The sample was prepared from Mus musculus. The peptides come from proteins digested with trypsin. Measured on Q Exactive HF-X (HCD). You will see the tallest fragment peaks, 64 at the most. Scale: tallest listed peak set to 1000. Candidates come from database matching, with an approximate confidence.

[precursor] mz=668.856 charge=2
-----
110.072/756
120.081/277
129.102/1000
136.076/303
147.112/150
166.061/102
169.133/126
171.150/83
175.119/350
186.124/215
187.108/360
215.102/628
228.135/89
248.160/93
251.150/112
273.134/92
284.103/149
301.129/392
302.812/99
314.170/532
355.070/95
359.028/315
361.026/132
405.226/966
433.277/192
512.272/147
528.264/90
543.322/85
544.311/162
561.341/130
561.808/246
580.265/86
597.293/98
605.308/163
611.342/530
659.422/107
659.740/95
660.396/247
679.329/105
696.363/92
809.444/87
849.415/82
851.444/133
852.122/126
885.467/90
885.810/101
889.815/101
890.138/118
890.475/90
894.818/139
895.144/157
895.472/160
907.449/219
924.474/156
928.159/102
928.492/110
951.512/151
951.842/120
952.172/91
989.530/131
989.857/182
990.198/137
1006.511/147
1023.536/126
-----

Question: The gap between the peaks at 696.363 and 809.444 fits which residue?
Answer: Delta = 113.081; match: leucine or isoleucine (L/I) (residue mass 113.084).

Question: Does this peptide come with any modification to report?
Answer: No modifications to list.

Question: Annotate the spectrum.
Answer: 136.076 = imm. Y | 175.119 = y1 | 187.108 = a2 | 215.102 = b2 | 314.170 = b3 | 405.226 = y6(2+) | 512.272 = y8(2+) | 528.264 = b5 | 561.808 = y9(2+) | 580.265 = y4-NH3 | 597.293 = y4 | 611.342 = y10(2+) | 679.329 = y5-NH3 | 696.363 = y5 | 809.444 = y6 | 907.449 = y7-NH3 | 924.474 = y7 | 1023.536 = y8

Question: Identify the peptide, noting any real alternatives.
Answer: DVVVDLVCYRR
Posterior probability: 99%
Other contenders: none

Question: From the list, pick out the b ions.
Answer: b2, b3 and b5.